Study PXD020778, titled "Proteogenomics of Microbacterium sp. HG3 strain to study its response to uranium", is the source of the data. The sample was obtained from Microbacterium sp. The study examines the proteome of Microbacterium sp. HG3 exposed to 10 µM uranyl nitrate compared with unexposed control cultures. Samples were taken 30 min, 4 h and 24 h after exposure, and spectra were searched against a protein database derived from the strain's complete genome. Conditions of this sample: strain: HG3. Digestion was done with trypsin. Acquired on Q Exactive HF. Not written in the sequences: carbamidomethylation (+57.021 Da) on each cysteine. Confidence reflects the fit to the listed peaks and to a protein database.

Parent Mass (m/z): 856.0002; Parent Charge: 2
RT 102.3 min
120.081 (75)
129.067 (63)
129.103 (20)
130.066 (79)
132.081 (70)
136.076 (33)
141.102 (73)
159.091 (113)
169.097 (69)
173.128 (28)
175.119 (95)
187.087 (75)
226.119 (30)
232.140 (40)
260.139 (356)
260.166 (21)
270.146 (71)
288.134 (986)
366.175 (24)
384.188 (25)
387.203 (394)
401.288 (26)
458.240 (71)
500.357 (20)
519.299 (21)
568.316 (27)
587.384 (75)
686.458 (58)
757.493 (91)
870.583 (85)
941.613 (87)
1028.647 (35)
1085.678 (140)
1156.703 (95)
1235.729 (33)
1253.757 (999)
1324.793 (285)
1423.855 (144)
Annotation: 175.119 [y1], 401.288 [y3], 500.357 [y4], 587.384 [y5], 686.458 [y6], 757.493 [y7], 870.583 [y8], 941.613 [y9], 1028.647 [y10], 1085.678 [y11], 1156.703 [y12], 1253.757 [y13], 1324.793 [y14], 1423.855 [y15], 288.134 [b2], 387.203 [b3], 458.240 [b4], 260.139 [a2], 129.067 [internal AG], 141.102 [internal AP-CO], 169.097 [internal AP], 226.119 [internal PAG], 384.188 [internal PAGSA], 159.091 [imm. W]
Peptide call: TWVAPAGSALAVSVLLR
Probability: 0.99
Other possibilities: none close
Modified residues: none | Formula: C79H131N21O21 | Calculated mass: 1709.9828 Da | Precursor error: +1.8 ppm | Intensity explained: 88% | Bonds covered: 14 of 16 | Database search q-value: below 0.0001 | Residues whose order the peaks leave open: T1-W2